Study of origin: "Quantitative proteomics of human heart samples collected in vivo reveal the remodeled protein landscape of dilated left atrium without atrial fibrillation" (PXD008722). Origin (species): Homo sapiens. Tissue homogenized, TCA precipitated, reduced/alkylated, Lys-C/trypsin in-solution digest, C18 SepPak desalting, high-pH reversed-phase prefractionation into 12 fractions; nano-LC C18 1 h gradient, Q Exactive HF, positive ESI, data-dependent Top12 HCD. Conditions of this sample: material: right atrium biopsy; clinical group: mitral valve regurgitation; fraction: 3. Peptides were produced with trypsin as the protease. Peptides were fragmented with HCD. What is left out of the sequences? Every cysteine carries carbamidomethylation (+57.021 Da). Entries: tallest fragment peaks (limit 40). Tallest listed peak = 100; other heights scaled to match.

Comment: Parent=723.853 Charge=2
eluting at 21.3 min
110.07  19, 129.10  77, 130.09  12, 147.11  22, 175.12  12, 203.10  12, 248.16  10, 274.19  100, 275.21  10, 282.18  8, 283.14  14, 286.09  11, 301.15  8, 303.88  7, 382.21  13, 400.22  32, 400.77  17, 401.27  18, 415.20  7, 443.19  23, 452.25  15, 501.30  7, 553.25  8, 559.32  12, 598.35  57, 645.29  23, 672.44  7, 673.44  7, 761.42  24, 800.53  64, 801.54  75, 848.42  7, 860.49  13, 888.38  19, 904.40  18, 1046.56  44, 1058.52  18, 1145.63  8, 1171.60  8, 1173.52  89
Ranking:
* IVECRDDGIDVR	0.90
Mods: only the fixed ones | Calculated monoisotopic mass: 1445.6933 Da | Share of listed intensity explained: 25% | Bond coverage: 4 of 11
Annotated peaks: y2 274.19, b10 1173.52, b7 888.38, y1 175.12, y5 559.32, y9^2 553.25
Further peaks fit a co-eluting peptide: GDKVWVYPPEKK (2+), giving y1 147.11, y2 275.21, b3 301.15, b4 400.22, y4 501.30, y5 598.35, y6 761.42, b7 848.42, y7 860.49, y8 1046.56, y9 1145.63